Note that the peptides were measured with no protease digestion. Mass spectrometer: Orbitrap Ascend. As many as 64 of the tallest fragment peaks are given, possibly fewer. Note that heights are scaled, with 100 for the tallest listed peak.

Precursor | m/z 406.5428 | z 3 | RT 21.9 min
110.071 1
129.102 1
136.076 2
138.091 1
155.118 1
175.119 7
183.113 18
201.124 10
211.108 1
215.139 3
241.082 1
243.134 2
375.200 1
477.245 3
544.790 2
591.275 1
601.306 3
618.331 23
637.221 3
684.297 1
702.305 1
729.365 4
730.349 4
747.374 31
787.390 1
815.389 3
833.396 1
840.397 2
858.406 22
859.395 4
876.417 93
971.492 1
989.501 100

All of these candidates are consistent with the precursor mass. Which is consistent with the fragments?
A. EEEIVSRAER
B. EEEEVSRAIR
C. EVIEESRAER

EVIEESRAER, option C. The counts of b and y ions that match are 4 for A, 3 for B and 7 for C.

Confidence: confident
Fragment ions: 175.119 -> y1, 375.200 -> y3, 618.331 -> y5, 747.374 -> y6, 876.417 -> y7, 989.501 -> y8, 544.790 -> y9^2+, 601.306 -> y5-NH3, 729.365 -> y6-H2O, 730.349 -> y6-NH3, 858.406 -> y7-H2O, 859.395 -> y7-NH3, 971.492 -> y8-H2O, 211.108 -> b2-H2O, 201.124 -> a2, 215.139 -> internal-IE-CO, 243.134 -> internal-IE